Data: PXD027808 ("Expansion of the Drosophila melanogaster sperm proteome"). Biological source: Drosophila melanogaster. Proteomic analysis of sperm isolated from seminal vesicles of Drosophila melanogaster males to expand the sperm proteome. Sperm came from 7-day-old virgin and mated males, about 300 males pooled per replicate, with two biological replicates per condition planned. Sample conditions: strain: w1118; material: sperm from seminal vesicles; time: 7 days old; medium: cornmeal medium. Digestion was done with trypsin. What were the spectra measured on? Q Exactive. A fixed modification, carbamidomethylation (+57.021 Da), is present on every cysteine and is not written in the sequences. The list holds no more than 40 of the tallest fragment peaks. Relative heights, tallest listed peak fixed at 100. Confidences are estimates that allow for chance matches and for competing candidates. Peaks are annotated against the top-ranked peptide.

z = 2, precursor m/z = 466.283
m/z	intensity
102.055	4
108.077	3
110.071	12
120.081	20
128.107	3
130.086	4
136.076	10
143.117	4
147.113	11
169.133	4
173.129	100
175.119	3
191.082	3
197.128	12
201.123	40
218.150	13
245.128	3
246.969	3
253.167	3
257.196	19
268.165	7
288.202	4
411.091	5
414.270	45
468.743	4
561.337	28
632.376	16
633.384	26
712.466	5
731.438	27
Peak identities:
immonium F	120.081
y1-NH3	130.086
y1	147.113
int PV-CO	169.133
a2	173.129
int PV	197.128
b2	201.123
y2	218.150
int FP	245.128
int PVA	268.165
y4	414.270
y5	561.337
y6	632.376
y7	731.438
Call: SLVAFPVAK
Est. probability: 0.99
Modifications: none
Chemical formula: C45H74N10O11
Calculated monoisotopic mass: 930.5539 Da
Share of listed intensity explained: 75%
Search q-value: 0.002
Measured neutral mass: 930.551 Da